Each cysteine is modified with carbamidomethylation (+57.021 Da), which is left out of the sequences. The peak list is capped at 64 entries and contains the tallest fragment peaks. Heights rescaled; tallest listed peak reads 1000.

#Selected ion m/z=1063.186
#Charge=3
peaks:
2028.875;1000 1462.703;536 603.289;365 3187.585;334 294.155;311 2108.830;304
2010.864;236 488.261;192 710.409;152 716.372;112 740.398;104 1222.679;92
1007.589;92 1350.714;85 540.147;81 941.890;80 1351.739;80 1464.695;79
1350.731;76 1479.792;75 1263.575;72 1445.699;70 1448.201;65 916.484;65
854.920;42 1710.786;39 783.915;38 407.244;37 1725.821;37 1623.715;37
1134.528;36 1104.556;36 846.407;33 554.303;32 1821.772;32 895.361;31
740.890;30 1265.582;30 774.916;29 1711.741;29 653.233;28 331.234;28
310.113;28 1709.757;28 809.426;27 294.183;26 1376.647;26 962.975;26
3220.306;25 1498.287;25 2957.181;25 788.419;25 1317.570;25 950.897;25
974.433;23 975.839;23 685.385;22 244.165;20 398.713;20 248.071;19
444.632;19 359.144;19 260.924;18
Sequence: GHVLFRPTVSQQQSCPTCSTSLLN(deam)GHFK
Confidence: very strong, 99%
PTMs: deamidation on N24
Molecular formula: C137H215N41O43S2
Theoretical neutral mass: 3186.5339 Da
Protein's organism: Homo sapiens
Neutral mass: 3186.536 Da
Matched peaks:
248.071 → internal SC
294.155 → b3
294.183 → y2
310.113 → internal N(deam)GH
407.244 → b4
488.261 → y4
554.303 → b5
603.289 → y5
710.409 → b6
716.372 → y6
854.920 → b15-NH3++
916.484 → y8
974.433 → y17-H2O++
1007.589 → b9
1104.556 → y10
1222.679 → b11
1350.731 → b12
1351.739 → b12 13C
1445.699 → y13-NH3
1462.703 → y13
1709.757 → y15
1725.821 → b15

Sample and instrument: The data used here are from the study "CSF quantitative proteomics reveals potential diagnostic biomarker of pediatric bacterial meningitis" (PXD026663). The sample material stems from Homo sapiens. The sample: material: cerebrospinal fluid. The digestion used trypsin. The instrument was Q Exactive. Peaks come from MaxQuant's processed lists, in which most multiply charged fragments are given as 1+.